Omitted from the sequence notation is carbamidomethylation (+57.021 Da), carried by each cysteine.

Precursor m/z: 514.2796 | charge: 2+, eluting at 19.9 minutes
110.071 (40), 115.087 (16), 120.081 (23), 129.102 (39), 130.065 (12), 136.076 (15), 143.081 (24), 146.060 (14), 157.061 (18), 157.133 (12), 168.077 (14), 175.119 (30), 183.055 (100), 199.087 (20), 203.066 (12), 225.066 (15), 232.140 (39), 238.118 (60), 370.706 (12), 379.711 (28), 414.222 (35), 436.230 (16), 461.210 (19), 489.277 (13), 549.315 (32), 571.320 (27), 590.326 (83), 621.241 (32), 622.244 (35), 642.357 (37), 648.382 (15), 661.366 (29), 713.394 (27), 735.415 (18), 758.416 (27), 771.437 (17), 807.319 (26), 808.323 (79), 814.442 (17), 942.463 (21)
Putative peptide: AAATAAGELPR, probability 99%
Modifications: none
Formula: C43H74N14O15
Theoretical neutral mass: 1026.5458 Da
Precursor error: -1.1 ppm
Share of listed intensity explained: 16%
Bonds covered: 6 of 10
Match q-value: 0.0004
Protein match: Lysine--tRNA ligase (lysS, A0AA37C0K6)
Position in protein: 417-427
Precursor neutral mass: 1026.545 Da
Residues whose order the peaks leave open: G7-P10
Fragment matches: 175.119 [y(1) +R], 571.320 [y(5)], 642.357 [y(6) +A], 713.394 [y(7) +A], 814.442 [y(8) +T], 143.081 [b(2) +AA], 115.087 [a(2)]
Further peaks fit a co-eluting peptide: SDDTHNHSVLFNR, charge 3, m/z 514.57; its peaks: 203.066 [b(2)], 436.230 [y(3)], 549.315 [y(4)], 648.382 [y(5)], 735.415 [y(6)]

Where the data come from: The proteins had been digested by trypsin. Acquired on Orbitrap Exploris 480 with HCD.